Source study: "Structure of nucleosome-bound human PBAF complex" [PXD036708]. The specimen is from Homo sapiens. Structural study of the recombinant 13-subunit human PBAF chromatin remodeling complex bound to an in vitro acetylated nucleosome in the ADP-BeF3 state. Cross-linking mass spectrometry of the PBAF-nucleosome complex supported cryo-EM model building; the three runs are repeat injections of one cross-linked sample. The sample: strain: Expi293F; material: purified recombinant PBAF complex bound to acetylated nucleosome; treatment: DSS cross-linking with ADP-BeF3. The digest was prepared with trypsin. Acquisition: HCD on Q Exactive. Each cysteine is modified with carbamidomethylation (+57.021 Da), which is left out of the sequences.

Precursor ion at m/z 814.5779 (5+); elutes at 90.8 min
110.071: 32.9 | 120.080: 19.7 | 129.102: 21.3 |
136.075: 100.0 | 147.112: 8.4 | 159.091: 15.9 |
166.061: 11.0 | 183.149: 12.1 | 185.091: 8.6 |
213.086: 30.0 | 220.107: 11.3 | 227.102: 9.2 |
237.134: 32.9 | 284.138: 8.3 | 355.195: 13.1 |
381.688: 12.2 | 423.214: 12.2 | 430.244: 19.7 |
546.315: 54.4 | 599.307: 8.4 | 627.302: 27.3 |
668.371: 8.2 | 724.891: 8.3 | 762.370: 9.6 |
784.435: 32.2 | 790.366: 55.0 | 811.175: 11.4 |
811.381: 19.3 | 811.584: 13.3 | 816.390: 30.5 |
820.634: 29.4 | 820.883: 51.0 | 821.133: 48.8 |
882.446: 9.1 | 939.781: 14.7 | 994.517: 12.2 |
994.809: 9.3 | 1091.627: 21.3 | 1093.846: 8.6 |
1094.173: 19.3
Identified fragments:
147.112  y1
430.244  y3
784.435  y6
1091.627  y9
546.315  y9++
724.891  y12++
882.446  y15++
939.781  y24+++
1093.846  y28+++
237.134  b2
423.214  b3
627.302  b5
790.366  b6
129.102  y1-H2O
599.307  a5
762.370  a6
811.175  precursor-NH3^5
185.091  PD-CO internal
213.086  PD internal
227.102  PE internal
284.138  PW internal
355.195  PEK internal
110.071  imm(H)
120.080  imm(F)
136.075  imm(Y)
159.091  imm(W)
811.381  precursor-NH3^5 13C
811.584  precursor-NH3^5 13C2
1094.173  y28+++ 13C
Candidate: VHWGFYPDSYDTWVHSNDVDAEIEDPPIPEKPWK
P(correct): 0.90
Chemical formula: C190H258N44O57 | Explained intensity: 73% | Backbone bonds with an ion: 11 of 33 | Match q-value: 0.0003 | Precursor neutral mass: 4067.853 Da